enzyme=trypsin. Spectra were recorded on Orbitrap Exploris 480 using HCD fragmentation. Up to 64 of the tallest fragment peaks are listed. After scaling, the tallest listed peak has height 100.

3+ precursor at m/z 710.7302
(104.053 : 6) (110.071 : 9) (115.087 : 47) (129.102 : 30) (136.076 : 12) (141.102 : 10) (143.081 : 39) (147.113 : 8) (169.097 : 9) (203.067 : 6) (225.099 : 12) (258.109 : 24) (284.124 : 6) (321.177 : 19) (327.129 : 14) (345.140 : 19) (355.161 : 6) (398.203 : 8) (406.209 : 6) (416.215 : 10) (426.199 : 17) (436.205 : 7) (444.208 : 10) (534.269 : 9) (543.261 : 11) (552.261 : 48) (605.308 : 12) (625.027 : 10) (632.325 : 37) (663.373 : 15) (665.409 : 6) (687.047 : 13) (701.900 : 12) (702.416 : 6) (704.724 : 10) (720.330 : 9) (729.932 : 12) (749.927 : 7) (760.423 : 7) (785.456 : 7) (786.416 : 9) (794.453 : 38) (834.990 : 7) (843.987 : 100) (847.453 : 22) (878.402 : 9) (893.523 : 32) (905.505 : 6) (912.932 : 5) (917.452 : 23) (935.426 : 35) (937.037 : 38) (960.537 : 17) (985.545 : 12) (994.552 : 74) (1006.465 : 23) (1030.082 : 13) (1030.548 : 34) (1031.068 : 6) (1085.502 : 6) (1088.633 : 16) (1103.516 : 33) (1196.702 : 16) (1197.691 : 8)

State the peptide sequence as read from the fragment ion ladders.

The precursor has m/z 710.7302 and charge 3+, which gives a neutral mass of 2129.169 Da.

y series from the C-terminal end, starting value H2O + H+ (19.018):
y1 147.113: +128.095 = K
y3 321.177: +174.064 = a gap that may be A + C, or S + S (this step gives no order)
y4 436.205: +115.028 = D
y6 632.325: +196.120 = a gap that may be P + V (this step gives no order)
y7 760.423: +128.098 = K
y8 847.453: +87.030 = S
y9 960.537: +113.084 = L/I
y10 1088.633: +128.096 = K
From the end of the y ladder to the whole peptide (MH+): 1041.54 = a gap (residues unknown)

b series, read from the N-terminus, starting from a proton (1.007):
b2 143.081: +142.074 = maybe A + A
b3 258.109: +115.028 = D
b4 345.140: +87.031 = S
b5 444.208: +99.068 = V

The complement of y 1088.633 lies 598.34 from b 444.208: a gap (residues unknown)

What the steps support is [gap 142.074]DSV[gap 598.34]KLSK[gap 196.120]D[gap 174.064]K; they leave the rest open. Any L could be I.

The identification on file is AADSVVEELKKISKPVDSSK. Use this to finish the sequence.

The gap of 142.074 is AA, calculated 142.074.
The gap of 598.34 is VEELK, calculated 598.333.
The gap of 196.120 is PV, calculated 196.121.
The gap of 174.064 is SS, calculated 174.064.
Its calculated mass is 2129.158 Da, and the precursor gives 2129.169.

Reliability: 0.99
Ions assigned:
- 843.987: y15^2
- 994.552: y18^2
- 115.087: a2
- 143.081: b2
- 794.453: y14^2
- 937.037: y17^2
- 632.325: y6
- 893.523: y16^2
- 129.102: y1-H2O
- 258.109: b3
- 847.453: y8
- 345.140: b4
- 321.177: y3
- 960.537: y9
- 426.199: b5-H2O
- 1088.633: y10
- 663.373: y18^3
- 327.129: b4-H2O
- 687.047: y19^3
- 985.545: y18-H2O^2
- 729.932: y13^2
- 704.724: prec-H2O^3
- 416.215: a5
- 444.208: b5
- 625.027: y17^3
- 147.113: y1
- 436.205: y4
- 749.927: b14^2
- 834.990: y15-H2O^2
- 785.456: y14-H2O^2
- 760.423: y7
- 665.409: y12^2
- 905.505: b17^2
- 203.067: int(DS)
Probable second peptide in the scan: IKWQTEMLPAGGTDAGAMQK (3+), giving y5 534.269, y6 605.308, b6 786.416, y9 878.402, b7 917.452, y10 935.426, y11 1006.465, y12 1103.516